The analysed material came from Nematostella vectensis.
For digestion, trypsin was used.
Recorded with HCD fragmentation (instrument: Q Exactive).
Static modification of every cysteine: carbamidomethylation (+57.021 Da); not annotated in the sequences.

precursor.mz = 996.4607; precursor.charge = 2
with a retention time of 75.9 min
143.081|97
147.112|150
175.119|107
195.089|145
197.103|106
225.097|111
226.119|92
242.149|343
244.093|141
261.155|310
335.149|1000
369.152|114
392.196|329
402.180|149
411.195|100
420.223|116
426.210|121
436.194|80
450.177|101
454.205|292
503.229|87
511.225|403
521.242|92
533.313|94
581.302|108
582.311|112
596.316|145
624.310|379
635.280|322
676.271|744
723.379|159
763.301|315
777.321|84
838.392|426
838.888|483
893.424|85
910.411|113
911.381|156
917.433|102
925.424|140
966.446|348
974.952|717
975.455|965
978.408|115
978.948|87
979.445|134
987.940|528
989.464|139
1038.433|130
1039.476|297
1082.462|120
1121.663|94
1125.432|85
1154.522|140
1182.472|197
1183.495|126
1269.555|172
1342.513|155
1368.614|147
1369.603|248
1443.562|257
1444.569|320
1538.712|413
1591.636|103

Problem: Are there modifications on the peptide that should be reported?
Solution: Yes (carbamylation on the N-terminus).

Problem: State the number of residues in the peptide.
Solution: Number of residues: 17.

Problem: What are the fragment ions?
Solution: 147.11 [y1 +K]; 261.16 [y2 +N]; 392.20 [y3 +M]; 521.24 [y4 +E]; 635.28 [y5 +N]; 1039.48 [y8 +EFK]; 1154.52 [y9 +D]; 1269.56 [y10 +D]; 1368.61 [y11 +V]; 1538.71 [y13 +GL]; 925.42 [y16²⁺ +SSH]; 143.08 [b1 +(carb)-V]; 454.21 [b4 +SSH]; 511.23 [b5 +G]; 624.31 [b6 +L]; 723.38 [b7 +V]; 838.39 [b8 +D]; 1082.46 [b10 +DE]; 503.23 [y4-H2O]; 893.42 [y7-NH3]; 436.19 [b4-H2O]; 426.21 [a4]; 596.32 [a6]; 987.94 [p-NH3²⁺]; 369.15 [internal SSHG]

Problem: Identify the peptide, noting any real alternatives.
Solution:
- (carb)-VSSHGLVDDEFKNEMNK (confidence 90%)

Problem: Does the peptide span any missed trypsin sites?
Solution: Count: 1. Location: after K12.

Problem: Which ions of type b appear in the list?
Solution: b1, b4, b5, b6, b7, b8 and b10.

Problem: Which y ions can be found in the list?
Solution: y1, y2, y3, y4, y5, y8, y9, y10, y11, y13 and y16.